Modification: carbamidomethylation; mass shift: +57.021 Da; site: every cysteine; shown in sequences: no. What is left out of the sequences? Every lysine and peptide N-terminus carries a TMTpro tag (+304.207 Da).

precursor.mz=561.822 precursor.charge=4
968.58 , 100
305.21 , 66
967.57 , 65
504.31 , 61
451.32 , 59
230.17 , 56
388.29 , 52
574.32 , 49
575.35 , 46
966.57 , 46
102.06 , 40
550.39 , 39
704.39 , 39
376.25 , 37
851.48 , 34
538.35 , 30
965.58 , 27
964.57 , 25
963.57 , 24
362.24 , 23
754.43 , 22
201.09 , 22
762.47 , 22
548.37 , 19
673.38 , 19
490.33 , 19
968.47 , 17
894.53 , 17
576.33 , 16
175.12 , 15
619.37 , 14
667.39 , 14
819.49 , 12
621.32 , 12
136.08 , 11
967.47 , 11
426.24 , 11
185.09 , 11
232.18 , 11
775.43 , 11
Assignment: AQAEAEGKPSESK
Match probability: 99%
Calculated mass: 2243.2579 Da | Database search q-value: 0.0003 | Observed mass: 2243.259 Da
Assignments: 102.06 -> imm E | 305.21 -> cleaved tag | 376.25 -> b1 | 426.24 -> y5²⁺ | 451.32 -> y1 | 504.31 -> b2 | 538.35 -> y2 | 575.35 -> b3 | 619.37 -> EGK internal | 667.39 -> y3 | 704.39 -> b4 | 754.43 -> y4 | 775.43 -> b5 | 851.48 -> y5

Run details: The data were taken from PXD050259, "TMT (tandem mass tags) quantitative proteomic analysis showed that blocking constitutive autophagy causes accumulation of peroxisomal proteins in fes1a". Taxonomy: Arabidopsis thaliana. Experimental condition: material: seedlings; medium: MS solid medium. The proteins were cleaved with trypsin. Instrument used: Q Exactive HF. Fragmentation used: HCD.